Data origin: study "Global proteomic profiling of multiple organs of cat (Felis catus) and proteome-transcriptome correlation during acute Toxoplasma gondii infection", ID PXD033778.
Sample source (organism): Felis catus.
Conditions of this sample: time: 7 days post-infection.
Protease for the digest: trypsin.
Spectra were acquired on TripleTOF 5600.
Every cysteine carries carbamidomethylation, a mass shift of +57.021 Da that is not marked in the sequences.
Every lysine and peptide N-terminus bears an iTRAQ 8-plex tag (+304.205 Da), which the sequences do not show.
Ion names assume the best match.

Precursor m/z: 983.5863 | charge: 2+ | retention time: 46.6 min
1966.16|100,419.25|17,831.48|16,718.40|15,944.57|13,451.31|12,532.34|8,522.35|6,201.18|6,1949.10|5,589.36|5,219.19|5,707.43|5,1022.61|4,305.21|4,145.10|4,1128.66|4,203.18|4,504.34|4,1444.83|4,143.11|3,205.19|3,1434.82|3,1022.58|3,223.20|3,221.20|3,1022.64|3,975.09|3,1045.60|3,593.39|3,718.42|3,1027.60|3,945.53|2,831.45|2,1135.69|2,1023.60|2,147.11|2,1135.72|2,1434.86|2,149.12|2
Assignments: 451.31 (y1 +K), 522.35 (y2 +A), 593.39 (y3 +A), 707.43 (y4 +N), 1022.61 (y7 +TTL), 1135.69 (y8 +I), 1434.86 (y11 +GEL), 419.25 (b1 +N), 532.34 (b2 +L), 589.36 (b3 +G), 718.40 (b4 +E), 831.48 (b5 +L), 944.57 (b6 +I), 1045.60 (b7 +T), 1444.83 (b11), 1027.60 (b7-H2O), 1128.66 (b8-H2O), 504.34 (a2), 975.09 (prec-NH3²⁺), 1966.16 (prec)
Peptide: NLGELITTLNAAK - 99%
Mods: only the fixed ones
Theoretical neutral mass: 1965.1720 Da
Matched intensity: 77%
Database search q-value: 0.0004
Protein's organism: Felis catus
Measured neutral mass: 1965.158 Da